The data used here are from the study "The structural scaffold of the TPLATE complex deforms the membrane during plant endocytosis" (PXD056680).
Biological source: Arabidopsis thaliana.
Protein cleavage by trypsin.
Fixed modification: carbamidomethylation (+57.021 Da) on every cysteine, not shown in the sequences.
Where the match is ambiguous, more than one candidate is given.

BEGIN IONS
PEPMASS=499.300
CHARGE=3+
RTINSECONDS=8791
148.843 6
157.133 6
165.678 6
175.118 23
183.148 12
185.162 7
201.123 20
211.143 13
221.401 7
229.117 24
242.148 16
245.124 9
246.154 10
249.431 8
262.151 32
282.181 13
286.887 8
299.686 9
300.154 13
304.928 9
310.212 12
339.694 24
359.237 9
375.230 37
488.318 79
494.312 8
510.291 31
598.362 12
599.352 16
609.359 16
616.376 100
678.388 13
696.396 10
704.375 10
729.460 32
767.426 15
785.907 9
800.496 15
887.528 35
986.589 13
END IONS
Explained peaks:
- 175.118: y1+
- 262.151: y2+
- 375.230: y3+
- 488.318: y4+
- 616.376: y5+
- 729.460: y6+
- 800.496: y7+
- 887.528: y8+
- 986.589: y9+
- 229.117: b2+
- 300.154: b3+
- 510.291: b5+
- 609.359: b6+
- 696.396: b7+
- 767.426: b8+
- 245.124: y2-NH3+
- 598.362: y5-H2O+
- 599.352: y5-NH3+
- 299.686: y5-H2O++
- 201.123: a2+
- 183.148: internal-PL-CO
- 211.143: internal-PL
- 242.148: internal-IQ
- 282.181: internal-APL
- 310.212: internal-PLV
Best candidate: VEAPLVSAIQLLSR (99%)
Modifications: none; Elemental formula: C67H118N18O20; Calculated monoisotopic mass: 1494.8770 Da; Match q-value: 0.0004; Stretches of unproven order: V1-E2, P4-L5